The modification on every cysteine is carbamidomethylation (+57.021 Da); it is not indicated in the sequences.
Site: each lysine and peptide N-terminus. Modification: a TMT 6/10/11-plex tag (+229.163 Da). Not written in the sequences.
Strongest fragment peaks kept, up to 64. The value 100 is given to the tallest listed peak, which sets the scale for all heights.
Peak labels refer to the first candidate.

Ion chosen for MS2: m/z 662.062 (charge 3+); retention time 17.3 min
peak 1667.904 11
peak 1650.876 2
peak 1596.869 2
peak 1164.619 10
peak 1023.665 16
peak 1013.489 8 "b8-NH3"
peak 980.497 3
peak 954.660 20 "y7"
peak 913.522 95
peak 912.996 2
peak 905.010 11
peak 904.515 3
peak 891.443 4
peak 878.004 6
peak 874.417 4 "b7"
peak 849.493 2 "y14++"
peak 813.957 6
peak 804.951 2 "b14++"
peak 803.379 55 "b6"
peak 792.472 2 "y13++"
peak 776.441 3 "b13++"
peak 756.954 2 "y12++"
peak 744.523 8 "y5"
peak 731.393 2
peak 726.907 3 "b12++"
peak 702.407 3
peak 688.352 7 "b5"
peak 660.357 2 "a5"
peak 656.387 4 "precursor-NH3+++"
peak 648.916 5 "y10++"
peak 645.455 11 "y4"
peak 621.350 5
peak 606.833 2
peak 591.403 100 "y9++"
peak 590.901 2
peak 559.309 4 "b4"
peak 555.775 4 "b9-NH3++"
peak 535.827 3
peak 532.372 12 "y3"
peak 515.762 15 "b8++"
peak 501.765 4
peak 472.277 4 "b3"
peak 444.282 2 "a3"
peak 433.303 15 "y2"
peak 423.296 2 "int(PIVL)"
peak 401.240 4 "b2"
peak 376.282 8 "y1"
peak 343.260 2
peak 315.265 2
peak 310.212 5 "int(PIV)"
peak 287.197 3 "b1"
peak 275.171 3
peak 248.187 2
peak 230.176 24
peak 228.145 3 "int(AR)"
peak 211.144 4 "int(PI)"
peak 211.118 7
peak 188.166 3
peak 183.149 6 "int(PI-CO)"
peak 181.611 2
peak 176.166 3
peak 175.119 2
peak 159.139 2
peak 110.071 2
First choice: GNASEDARPIVLVGK
Assignment confidence: 0.99
Close rivals: none
PTMs: only the fixed ones | Chemical formula: C81[13C]8H152N22[15N]2O26 | Calculated monoisotopic mass: 1983.1519 Da | Cleavages seen: 13 of 14 | Precursor neutral mass: 1983.164 Da | Order taken from the database: P9-I10

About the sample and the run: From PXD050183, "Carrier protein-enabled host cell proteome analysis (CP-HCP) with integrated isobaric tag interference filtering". The sample under study is from Escherichia coli. Cleavage enzyme: trypsin. Peptides were fragmented with HCD and the spectra were recorded on Orbitrap Fusion.